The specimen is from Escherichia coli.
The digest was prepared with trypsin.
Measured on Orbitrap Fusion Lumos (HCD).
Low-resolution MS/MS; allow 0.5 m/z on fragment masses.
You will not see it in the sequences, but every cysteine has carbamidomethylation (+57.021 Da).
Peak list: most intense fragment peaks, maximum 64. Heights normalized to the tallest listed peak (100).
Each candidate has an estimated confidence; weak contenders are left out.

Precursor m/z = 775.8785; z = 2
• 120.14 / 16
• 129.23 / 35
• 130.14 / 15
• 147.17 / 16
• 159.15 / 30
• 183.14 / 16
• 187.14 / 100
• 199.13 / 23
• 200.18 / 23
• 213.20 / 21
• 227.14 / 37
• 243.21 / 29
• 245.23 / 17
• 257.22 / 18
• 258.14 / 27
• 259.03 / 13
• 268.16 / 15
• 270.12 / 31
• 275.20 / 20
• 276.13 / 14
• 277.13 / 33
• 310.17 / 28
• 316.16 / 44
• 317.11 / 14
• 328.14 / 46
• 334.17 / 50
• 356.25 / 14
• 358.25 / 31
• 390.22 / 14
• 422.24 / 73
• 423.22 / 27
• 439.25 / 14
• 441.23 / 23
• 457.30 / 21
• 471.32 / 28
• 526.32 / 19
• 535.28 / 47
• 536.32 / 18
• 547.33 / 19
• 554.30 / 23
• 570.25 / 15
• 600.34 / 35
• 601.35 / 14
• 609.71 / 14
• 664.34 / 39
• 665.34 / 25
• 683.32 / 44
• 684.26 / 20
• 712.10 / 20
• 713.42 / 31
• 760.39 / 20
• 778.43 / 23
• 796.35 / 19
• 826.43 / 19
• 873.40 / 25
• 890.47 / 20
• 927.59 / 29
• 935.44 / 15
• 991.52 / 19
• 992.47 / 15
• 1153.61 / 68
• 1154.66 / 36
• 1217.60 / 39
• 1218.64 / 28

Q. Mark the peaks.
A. [(147.17, "y1"), (275.20, "y2"), (422.24, "y3"), (535.28, "y4"), (664.34, "y5"), (890.47, "y7"), (991.52, "y8"), (1217.60, "y10"), (683.32, "y11^2"), (187.14, "b2"), (334.17, "b3"), (257.22, "y2-18"), (258.14, "y2-17"), (760.39, "y6-17"), (316.16, "b3-18"), (159.15, "a2"), (423.22, "y3 isotope"), (536.32, "y4 isotope"), (992.47, "y8 isotope"), (1218.64, "y10 isotope")]

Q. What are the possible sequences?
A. GEM[Oxidation]PETLLEIM[Oxidation]QK
Reliability: 99%
Lower-ranked matches: n/a

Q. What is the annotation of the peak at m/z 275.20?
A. Ion y2 is the peak at m/z 275.20: the last 2 residues (QK), charge 1+.

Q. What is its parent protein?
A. Universal stress protein D (uspD, P67090), residues 89 to 101.

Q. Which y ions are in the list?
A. y1, y2, y3, y4, y5, y7, y8, y10 and y11.

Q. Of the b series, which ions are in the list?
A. b2 and b3.